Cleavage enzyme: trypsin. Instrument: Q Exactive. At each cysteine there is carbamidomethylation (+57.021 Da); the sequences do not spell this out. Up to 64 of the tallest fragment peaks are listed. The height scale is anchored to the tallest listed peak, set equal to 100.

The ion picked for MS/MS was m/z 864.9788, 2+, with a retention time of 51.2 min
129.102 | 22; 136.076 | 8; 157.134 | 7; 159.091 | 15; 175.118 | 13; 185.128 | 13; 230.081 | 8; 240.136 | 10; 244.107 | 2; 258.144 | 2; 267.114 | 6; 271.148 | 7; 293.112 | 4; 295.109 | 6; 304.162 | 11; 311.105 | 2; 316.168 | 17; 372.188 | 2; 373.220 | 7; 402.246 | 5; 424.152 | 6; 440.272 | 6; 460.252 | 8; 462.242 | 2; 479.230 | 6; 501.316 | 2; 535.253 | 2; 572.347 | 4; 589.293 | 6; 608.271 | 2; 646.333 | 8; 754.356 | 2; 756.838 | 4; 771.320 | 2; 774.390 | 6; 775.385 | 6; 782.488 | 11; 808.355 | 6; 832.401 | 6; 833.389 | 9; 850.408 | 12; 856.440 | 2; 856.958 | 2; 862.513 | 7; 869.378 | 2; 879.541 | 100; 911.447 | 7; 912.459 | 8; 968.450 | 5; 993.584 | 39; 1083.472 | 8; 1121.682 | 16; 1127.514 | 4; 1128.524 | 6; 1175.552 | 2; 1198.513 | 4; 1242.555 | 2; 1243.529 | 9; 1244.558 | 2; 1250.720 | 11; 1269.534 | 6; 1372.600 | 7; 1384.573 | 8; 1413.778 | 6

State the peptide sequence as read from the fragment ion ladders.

The neutral mass calculated from the precursor m/z 864.9788 and charge 2+ is 1727.943 Da.

y series, reading in from the C-terminus, initial value water plus a proton (19.018):
y1 175.118: +156.100 = R
y3 402.246: +227.128 = a mass that would fit A + R, or L/I + N, or Q + V
y4 501.316: +99.070 = V
y5 572.347: +71.031 = A
y7 782.488: +210.141 = a mass that would fit L/I + P
y8 879.541: +97.053 = P
y9 993.584: +114.043 = N
y10 1121.682: +128.098 = K
y11 1250.720: +129.038 = E
y12 1413.778: +163.058 = Y
From the last y ion up to MH+: 315.17 = an unassigned stretch

b series, N-terminal residue first, counted from a proton (1.007):
b2 185.128: +184.121 = a mass that would fit A + L/I
b3 316.168: +131.040 = M
b4 479.230: +163.062 = Y
b5 608.271: +129.041 = E
b7 850.408: +242.137 = a mass that would fit E + L/I, or K + N

The steps fix [184.121 Da]MYEKNP[210.141 Da]AV[227.128 Da]R, where a mass stands for residues that they leave open.

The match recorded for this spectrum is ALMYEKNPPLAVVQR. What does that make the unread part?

184.121: AL, 184.121 by calculation
210.141: PL, 210.137 by calculation
227.128: VQ, 227.127 by calculation
Total: 1727.939 Da calculated, 1727.943 Da from the precursor.

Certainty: near certain
Labelled peaks: 136.076 -> immonium Y, 157.134 -> a2, 175.118 -> y1, 185.128 -> b2, 240.136 -> int. EK-H2O, 258.144 -> int. EK, 267.114 -> int. MY-CO, 293.112 -> int. YE, 295.109 -> int. MY, 316.168 -> b3, 372.188 -> int. EKN, 402.246 -> y3, 424.152 -> int. MYE, 440.272 -> y8++, 479.230 -> b4, 501.316 -> y4, 535.253 -> int. YEKN, 572.347 -> y5, 608.271 -> b5, 782.488 -> y7, 832.401 -> b7-H2O, 833.389 -> b7-NH3, 850.408 -> b7, 862.513 -> y8-NH3, 879.541 -> y8, 993.584 -> y9, 1121.682 -> y10, 1250.720 -> y11, 1413.778 -> y12
Likely interfering peptide: IGWEDSEHQWSPTR [z=2] - 373.220 -> y3, 460.252 -> y4, 646.333 -> y5, 774.390 -> y6, 911.447 -> y7, 1127.514 -> y9, 1242.555 -> y10